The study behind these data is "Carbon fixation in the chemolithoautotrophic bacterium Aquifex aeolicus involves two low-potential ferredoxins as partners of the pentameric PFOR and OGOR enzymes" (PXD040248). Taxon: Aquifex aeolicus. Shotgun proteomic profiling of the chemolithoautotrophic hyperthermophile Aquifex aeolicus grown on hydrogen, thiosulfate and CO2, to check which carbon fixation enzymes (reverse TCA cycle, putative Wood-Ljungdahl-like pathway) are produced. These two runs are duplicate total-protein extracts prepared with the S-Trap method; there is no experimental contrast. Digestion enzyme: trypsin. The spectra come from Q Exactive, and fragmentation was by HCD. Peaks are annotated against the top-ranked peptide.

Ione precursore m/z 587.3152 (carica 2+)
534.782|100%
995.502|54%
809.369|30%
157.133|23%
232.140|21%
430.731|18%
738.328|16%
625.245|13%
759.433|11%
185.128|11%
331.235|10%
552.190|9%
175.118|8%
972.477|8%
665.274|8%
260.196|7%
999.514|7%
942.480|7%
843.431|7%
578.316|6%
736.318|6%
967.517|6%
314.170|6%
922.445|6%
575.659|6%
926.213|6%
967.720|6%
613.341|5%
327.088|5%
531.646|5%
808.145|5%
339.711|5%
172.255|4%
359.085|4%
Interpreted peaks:
ion	m/z
y1 +R	175.118
y2 +G	232.140
y7²⁺	430.731
b2 +AI	185.128
b3 +E	314.170
b8	942.480
b9 +G	999.514
y5-NH3	613.341
y7-NH3	843.431
y8-NH3	972.477
a2	157.133
Suggested sequence: AIETEIREGR, 0.90
Modifications: none
Elemental formula: C48H84N16O18
Calculated monoisotopic mass: 1172.6149 Da
Matched intensity: 27%
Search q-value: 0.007
Protein match: Succinate dehydrogenase flavoprotein subunit (frdA, O66855)
Stretches of unproven order: A1-I2, T4-E8